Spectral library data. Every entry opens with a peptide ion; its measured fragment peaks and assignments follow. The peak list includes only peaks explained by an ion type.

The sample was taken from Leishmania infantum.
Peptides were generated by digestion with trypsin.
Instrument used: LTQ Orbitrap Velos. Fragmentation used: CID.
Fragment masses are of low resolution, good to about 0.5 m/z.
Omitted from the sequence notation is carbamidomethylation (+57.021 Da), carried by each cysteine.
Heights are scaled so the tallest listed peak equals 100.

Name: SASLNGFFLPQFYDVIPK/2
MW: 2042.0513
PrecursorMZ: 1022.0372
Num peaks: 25
659.44 3 b(7)-H2O
734.58 5 y(6)
806.37 6 b(8)-H2O
807.58 8 b(8)-NH3
824.63 4 b(8)
881.71 4 y(7)
919.44 15 b(9)-H2O
937.55 4 b(9)
1088.83 5 y(9)-H2O
1106.69 100 y(9)
1107.67 64 y(9) 13C
1162.69 4 b(11)
1202.74 4 y(10)-NH3
1219.69 42 y(10)
1220.77 27 y(10) 13C
1366.90 28 y(11)
1367.86 14 y(11) 13C
1514.01 5 y(12)
1514.87 6 y(12) 13C
1687.00 7 b(15)
1687.97 4 b(15) 13C
1783.04 7 b(16)-NH3
1784.02 4 b(16)-NH3 13C
1800.08 8 b(16)
1801.07 11 b(16) 13C
Confidence: 99%

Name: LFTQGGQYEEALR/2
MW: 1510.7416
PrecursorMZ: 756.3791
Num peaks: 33
233.23 2 a(2)
261.23 3 b(2)
288.35 3 y(2)
359.29 4 y(3)
362.25 3 b(3)
472.30 4 b(4)-H2O
488.26 8 y(4)
490.24 2 b(4)
529.37 2 b(5)-H2O
575.97 7 y(10)^2
617.48 20 y(5) or y(11)-H2O^2
626.52 59 y(11)^2
700.01 7 y(12)^2
714.42 2 b(7)-H2O
732.36 5 b(7)
747.60 100 precursor-H2O^2
780.45 11 y(6)
781.49 7 y(6) 13C
908.51 3 y(7)
965.47 14 y(8)
966.62 9 y(8) 13C
1006.50 2 b(9)-H2O
1022.54 38 y(9)
1023.56 24 y(9) 13C
1024.53 13 b(9)
1025.59 4 b(9) 13C
1150.59 8 y(10)
1151.61 5 y(10) 13C
1153.54 3 b(10)
1224.64 2 b(11)
1251.60 9 y(11)
1252.68 6 y(11) 13C
1337.70 5 b(12)
Confidence: 99%